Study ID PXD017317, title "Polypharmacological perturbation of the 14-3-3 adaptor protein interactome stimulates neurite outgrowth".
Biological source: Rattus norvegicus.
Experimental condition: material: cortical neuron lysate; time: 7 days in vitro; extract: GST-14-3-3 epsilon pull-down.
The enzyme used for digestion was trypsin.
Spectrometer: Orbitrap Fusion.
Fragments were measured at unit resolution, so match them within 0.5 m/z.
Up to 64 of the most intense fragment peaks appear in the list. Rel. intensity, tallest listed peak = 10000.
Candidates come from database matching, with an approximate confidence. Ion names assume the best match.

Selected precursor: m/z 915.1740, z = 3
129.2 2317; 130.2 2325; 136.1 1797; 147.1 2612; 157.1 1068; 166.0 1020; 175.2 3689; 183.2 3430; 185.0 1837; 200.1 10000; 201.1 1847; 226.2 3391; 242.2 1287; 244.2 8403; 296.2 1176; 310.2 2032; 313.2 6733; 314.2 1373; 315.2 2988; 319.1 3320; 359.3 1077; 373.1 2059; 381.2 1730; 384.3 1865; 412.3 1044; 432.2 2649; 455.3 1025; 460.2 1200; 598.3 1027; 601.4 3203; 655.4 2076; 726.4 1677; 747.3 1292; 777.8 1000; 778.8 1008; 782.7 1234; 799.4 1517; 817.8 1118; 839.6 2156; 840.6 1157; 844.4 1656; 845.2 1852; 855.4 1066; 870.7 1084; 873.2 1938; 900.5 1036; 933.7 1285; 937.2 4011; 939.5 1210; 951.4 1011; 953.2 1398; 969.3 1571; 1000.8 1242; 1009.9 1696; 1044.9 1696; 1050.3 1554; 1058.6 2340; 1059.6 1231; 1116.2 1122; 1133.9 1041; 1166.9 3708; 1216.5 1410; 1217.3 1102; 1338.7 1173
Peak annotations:
| m/z | ion |
|---|---|
| 147.1 | y1 |
| 244.2 | y2 |
| 315.2 | y3 |
| 598.3 | y6 |
| 655.4 | y7 |
| 726.4 | y8 |
| 839.6 | y9 |
| 844.4 | y17++ |
| 937.2 | y19++ |
| 1058.6 | y21++ |
| 1116.2 | y22++ |
| 1166.9 | y23++ |
| 1216.5 | y24++ |
| 200.1 | b2 |
| 313.2 | b3 |
| 412.3 | b4 |
| 953.2 | b18++ |
| 1044.9 | b20++ |
| 129.2 | y1-H2O |
| 226.2 | y2-H2O |
| 183.2 | b2-NH3 |
| 296.2 | b3-NH3 |
| 384.3 | a4 |
| 840.6 | y9 M+1 |
Likeliest peptide: AQLVTDQDGKPRPLVQSALAGPSVAPK
Posterior probability: 0.99
Elemental formula: C120H203N35O38
Monoisotopic mass: 2742.5028 Da
Cleavages seen: 14 of 26
Source protein: Ubiquitin carboxyl-terminal hydrolase 8 (Usp8, D3ZN39)
Organism: Rattus norvegicus
Precursor neutral mass: 2742.500 Da
Order not fixed by the main ion series: A1-Q2, Q7-D8, G9-K10, P11-A18, P22-V24